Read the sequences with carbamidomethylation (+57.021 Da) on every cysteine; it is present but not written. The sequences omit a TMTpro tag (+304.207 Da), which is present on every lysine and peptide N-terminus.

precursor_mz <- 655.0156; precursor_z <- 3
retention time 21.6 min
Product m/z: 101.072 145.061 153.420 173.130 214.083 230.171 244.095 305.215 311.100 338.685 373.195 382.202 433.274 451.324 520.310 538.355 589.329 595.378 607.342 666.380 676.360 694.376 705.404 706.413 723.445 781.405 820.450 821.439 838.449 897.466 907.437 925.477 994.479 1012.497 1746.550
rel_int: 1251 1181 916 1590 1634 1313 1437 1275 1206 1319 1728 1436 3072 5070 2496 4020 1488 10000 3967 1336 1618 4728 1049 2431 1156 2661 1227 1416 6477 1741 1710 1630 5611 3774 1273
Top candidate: QSSSSGSSIDQGSK
Estimated confidence: 0.99
Not ruled out: nothing close
PTMs: only the fixed ones
Chemical formula: C67[13C]14H137N19[15N]4O32
Calculated mass: 1962.0151 Da
Error: +5.0 ppm
Share of listed intensity explained: 71%
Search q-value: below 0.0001
Residues the ladder does not order: G6-S8, I9-D10
What each peak is:
  595.378 y3
  994.479 b8-H2O
  451.324 y1
  694.376 b4
  538.355 y2
  607.342 b3
  1012.497 b8
  433.274 b1
  781.405 b5
  520.310 b2
  706.413 y4-NH3
  676.360 b4-H2O
  589.329 b3-H2O
  244.095 int(DQ)
  821.439 y5-NH3
  666.380 a4
  305.215 whole tag
  101.072 imm. Q
  820.450 y5-H2O
  145.061 int(SG)
  723.445 y4

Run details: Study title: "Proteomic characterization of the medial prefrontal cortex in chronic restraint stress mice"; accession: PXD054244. Sample source (organism): Mus musculus. Conditions of this sample: material: medial prefrontal cortex. Enzyme used for proteolysis: trypsin. Instrument = Orbitrap Fusion Lumos.